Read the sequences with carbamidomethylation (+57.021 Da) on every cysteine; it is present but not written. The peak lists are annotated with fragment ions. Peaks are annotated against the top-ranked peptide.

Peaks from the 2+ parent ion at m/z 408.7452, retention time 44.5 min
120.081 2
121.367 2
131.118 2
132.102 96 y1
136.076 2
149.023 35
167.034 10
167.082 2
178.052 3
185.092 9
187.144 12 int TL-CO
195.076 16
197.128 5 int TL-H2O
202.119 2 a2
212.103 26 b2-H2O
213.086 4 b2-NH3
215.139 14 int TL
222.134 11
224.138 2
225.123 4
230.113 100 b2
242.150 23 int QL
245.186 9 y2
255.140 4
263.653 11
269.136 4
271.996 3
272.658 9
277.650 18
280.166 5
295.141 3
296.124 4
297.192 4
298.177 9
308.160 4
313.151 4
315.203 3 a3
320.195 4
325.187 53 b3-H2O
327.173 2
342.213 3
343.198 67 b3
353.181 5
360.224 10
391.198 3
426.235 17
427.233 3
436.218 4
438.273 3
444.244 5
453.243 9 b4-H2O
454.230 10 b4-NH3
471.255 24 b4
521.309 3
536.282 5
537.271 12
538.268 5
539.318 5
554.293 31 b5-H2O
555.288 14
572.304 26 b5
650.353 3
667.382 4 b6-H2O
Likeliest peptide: TQLQTLI
Conf.: near certain, 98%
Modifications: none
Molecular formula: C36H65N9O12
Precursor error: +0.7 ppm
Cleavages seen: 5 of 6

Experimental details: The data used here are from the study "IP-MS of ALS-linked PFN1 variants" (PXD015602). This one is from Homo sapiens. Experimental condition: extract: immunoprecipitation of PFN1. Cleavage enzyme: trypsin. MS2 spectra: HCD, acquired on Q Exactive.